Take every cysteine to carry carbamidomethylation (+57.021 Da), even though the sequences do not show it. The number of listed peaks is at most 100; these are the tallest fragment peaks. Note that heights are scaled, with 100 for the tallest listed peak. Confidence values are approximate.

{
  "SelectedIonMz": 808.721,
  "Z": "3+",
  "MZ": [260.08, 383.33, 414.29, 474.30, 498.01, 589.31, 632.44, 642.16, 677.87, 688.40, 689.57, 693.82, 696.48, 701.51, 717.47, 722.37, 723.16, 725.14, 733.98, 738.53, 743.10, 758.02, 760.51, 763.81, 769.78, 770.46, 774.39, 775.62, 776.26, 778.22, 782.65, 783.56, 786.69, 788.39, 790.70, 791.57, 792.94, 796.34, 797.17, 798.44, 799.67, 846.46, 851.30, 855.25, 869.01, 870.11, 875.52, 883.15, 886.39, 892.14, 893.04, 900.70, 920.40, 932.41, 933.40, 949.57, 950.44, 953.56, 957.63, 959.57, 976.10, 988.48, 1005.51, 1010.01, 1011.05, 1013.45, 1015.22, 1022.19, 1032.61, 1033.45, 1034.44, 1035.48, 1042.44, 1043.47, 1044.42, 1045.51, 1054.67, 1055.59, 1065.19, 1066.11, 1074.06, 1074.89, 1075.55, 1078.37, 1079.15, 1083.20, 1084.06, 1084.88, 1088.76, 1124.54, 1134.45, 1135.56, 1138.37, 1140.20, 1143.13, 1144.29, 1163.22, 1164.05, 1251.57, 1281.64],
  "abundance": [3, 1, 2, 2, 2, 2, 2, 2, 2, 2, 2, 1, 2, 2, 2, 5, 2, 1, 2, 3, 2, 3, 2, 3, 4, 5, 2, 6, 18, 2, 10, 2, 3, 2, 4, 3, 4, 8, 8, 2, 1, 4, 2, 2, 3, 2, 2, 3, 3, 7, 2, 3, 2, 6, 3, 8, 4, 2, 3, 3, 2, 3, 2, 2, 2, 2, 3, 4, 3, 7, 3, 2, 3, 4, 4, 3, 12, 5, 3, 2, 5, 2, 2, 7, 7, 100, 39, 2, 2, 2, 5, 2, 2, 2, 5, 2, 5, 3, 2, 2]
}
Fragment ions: y(4) at 474.30; y(5) at 589.31; y(8) at 932.41; y(9) at 1033.45; y(10) at 1134.45; y(11) at 1281.64; y(16)(2+) at 949.57; y(18)(2+) at 1054.67; y(19)(2+) at 1083.20; b(2) at 260.08; b(8) at 886.39; b(9) at 1015.22; y(8) isotope at 933.40; y(9) isotope at 1034.44; y(10) isotope at 1135.56
Top hit: VCGPLDEDEKFTTEDVDLLTK
Conf.: near certain
PTMs: only the fixed ones
Calculated monoisotopic mass: 2423.1414 Da
Intensity explained: 35%

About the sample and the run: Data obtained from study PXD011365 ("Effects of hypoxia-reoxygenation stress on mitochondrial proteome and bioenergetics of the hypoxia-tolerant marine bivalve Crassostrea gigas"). Source species: Magallana gigas. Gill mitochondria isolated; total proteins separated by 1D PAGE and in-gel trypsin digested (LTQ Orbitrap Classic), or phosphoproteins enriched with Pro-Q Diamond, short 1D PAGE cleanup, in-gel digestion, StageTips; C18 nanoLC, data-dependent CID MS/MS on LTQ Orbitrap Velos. Experimental condition: material: gill mitochondria; extract: phosphoprotein-enriched mitochondrial proteins. Cleaved with trypsin. Low-resolution MS/MS; allow 0.5 m/z on fragment masses.